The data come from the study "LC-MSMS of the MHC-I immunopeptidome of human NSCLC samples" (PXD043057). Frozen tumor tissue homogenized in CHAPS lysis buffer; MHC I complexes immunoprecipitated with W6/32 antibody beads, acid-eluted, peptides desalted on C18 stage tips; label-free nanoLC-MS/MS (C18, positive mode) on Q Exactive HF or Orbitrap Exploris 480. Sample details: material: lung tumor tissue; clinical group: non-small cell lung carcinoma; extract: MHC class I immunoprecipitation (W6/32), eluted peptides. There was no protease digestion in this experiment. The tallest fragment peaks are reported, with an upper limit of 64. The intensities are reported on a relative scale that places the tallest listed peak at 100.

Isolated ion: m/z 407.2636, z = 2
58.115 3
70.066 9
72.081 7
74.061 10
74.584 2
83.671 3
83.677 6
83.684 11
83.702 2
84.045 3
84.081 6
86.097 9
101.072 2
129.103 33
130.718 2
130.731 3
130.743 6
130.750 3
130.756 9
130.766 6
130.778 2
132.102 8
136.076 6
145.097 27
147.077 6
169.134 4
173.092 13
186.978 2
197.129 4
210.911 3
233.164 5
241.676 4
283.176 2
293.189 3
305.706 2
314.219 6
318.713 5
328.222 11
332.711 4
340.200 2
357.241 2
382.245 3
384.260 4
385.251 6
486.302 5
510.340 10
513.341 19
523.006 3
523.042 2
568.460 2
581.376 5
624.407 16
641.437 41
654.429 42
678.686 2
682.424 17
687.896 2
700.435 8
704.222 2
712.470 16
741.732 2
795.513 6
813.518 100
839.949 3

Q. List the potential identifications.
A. TAKGKPVL
Confidence in the match: confident

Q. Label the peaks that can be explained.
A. 132.102: y(1); 328.222: y(3); 513.341: y(5); 641.437: y(6); 712.470: y(7); 173.092: b(2); 486.302: b(5); 682.424: b(7); 624.407: y(6)-NH3; 283.176: b(3)-H2O; 340.200: b(4)-H2O; 332.711: b(7)-H2O²⁺; 74.061: a(1); 145.097: a(2); 654.429: a(7); 813.518: precursor; 314.219: int. KGK; 382.245: int. GKPV; 70.066: P immonium; 72.081: V immonium; 84.081: K-NH3 immonium; 86.097: L/I immonium

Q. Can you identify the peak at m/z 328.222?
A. m/z 328.222 is labelled y(3), which refers to the last 3 residues (PVL), charge 1+.

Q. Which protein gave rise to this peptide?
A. L-aminoadipate-semialdehyde dehydrogenase-phosphopantetheinyl transferase (AASDHPPT, Q9NRN7), residues 87 to 94.